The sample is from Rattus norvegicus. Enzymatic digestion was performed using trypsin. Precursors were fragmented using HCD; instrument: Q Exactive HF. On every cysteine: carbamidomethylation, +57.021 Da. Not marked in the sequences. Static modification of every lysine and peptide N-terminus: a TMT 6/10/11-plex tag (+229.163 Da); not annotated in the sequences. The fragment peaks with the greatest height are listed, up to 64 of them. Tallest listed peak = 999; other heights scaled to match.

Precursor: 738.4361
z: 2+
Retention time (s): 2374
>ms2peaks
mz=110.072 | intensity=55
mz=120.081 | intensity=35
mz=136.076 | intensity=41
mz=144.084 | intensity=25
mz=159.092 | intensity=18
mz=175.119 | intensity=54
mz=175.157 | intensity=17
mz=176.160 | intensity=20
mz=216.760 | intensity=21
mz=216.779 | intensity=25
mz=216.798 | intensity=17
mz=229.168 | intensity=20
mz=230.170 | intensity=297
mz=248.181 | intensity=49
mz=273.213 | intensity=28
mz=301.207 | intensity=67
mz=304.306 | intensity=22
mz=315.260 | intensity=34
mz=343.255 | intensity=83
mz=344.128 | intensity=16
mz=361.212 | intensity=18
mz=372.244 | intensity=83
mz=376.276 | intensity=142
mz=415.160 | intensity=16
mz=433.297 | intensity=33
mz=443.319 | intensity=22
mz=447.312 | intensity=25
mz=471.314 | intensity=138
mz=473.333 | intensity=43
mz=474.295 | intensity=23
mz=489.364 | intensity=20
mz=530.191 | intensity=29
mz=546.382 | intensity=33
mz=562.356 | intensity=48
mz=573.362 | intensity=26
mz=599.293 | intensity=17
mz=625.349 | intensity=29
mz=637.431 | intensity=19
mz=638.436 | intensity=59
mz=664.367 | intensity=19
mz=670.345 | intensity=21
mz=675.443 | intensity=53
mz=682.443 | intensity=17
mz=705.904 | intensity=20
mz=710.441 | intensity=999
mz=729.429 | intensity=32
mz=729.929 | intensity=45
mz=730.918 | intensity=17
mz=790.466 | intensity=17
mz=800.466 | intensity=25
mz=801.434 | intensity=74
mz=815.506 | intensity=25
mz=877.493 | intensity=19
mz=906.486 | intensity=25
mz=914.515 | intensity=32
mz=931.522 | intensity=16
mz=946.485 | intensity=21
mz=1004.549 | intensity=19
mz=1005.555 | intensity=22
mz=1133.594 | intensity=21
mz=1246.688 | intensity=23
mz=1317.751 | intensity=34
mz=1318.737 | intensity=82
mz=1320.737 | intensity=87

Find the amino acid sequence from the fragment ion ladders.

From precursor m/z 738.4361 and charge 2+, the neutral mass comes to 1474.858 Da.

y ions read from the C-terminal end; the starting point is water plus a proton (19.018):
y1 376.276: +357.258 = K(+229.16)
y2 562.356: +186.080 = W
y3 675.443: +113.087 = L/I
y4 790.466: +115.023 = D
y5 877.493: +87.027 = S
y6 1005.555: +128.062 = Q
Spacing between the final y ion and MH+: 470.31 = tentatively L/I + Q, after taking off the terminal +229.16, order unknown

b series, N-terminal residue first, counted from a proton (1.007):
b1 343.255: +342.248 = L/I with the terminal +229.16
b2 471.314: +128.059 = Q
b 801.434: +330.120 = a stretch of undetermined residues
b 914.515: +113.081 = L/I
Between the last b ion and the whole peptide (MH+ - H2O): 543.34 = tentatively K(+229.16) + W, order unknown

The peptide matched here is LQQSDIWK; its mass is calculated as 1474.855 Da. Note that the steps do not separate L from I.

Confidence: 99%
Fragment assignments:
159.09,W immonium
230.17,intact tag
315.26,a1
343.26,b1
376.28,y1
443.32,a2
471.31,b2
562.36,y2
675.44,y3
729.43,precursor-H2O++
729.93,precursor-NH3++
790.47,y4
801.43,b5
877.49,y5
914.52,b6
1005.56,y6